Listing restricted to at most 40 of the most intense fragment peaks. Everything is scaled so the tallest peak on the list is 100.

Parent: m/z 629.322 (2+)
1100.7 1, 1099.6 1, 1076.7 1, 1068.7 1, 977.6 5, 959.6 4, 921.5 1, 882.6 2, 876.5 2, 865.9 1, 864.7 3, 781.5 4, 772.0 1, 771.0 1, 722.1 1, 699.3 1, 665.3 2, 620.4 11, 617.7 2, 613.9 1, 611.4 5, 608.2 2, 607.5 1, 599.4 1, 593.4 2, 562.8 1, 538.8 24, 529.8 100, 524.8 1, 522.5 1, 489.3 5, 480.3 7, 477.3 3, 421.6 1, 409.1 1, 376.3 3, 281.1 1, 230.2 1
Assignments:
* 665.3 = y5
* 593.4 = b3
* 876.5 = b5
* 977.6 = b6
* 1076.7 = b7
* 959.6 = b6-H2O
* 620.4 = parent-H2O++
Suggested sequence: [TMT6plex]-YEAPWTVY, probability 0.90
Modifications: a TMT 6/10/11-plex tag on the N-terminus
Formula: C59[13C]4H85N10[15N]O16
Theoretical neutral mass: 1256.6280 Da
Backbone bonds with an ion: 4 of 7
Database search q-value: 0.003
Protein match: DDB1- and CUL4-associated factor 7 (DCAF7, P61962)
Location: 13-20
Observed mass: 1256.629 Da
Peptide ends: one end was not made by the enzyme

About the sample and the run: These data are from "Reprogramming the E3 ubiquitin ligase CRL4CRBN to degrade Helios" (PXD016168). The sample is from Homo sapiens. Conditions of this sample: run type: fraction series; strain: Jurkat; material: cells; health: T-cell acute lymphoblastic leukemia cell line; time: 4 hours; tmt channels: vehicle (DMSO) x3, ALV1 1 µM, ALV2 1 µM; fraction: 18. Proteins were cut into peptides with trypsin. Acquisition details: instrument Orbitrap Fusion Lumos, fragmentation CID. Fragment m/z values are accurate only to about 0.5.